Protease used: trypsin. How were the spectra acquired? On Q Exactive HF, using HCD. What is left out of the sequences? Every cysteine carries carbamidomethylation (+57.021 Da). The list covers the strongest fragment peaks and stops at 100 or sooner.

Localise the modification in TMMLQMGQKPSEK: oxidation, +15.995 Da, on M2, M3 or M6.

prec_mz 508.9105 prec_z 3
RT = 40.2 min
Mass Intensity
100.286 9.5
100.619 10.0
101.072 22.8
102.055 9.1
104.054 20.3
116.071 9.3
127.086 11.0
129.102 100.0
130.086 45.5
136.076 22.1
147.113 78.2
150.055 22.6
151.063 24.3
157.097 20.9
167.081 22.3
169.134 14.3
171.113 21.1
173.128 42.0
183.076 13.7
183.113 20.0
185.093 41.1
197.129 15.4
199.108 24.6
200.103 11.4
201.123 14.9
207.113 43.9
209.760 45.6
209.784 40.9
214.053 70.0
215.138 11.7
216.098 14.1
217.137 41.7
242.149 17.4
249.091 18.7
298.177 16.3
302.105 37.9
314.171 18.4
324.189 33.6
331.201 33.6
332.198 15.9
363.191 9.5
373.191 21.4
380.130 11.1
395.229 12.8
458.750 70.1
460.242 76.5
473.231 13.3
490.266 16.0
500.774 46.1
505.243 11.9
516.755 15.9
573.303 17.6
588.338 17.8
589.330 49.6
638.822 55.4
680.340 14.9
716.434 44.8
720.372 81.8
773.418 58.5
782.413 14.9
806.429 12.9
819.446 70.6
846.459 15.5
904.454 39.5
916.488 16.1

What is seen for b2 at 249.091 and y11 2+ at 638.822 fits M2 and does not fit M3. Ion evidence (b2 at 249.091, y11 2+ at 638.822 and y8 at 904.454) fits M2, not M6. The site is M2: TM[+15.9949]MLQMGQKPSEK.

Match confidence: 0.98
Labelled peaks: {"101.072": "Q immonium", "102.055": "E immonium", "104.054": "M immonium", "129.102": "y1-H2O", "130.086": "y1-NH3", "147.113": "y1", "185.093": "b2-CH4SO", "249.091": "b2", "363.191": "y3", "373.191": "internal MLQ", "380.130": "b3", "460.242": "y4", "516.755": "y9 2+", "573.303": "y10 2+", "588.338": "y5", "638.822": "y11 2+", "773.418": "y7", "904.454": "y8"}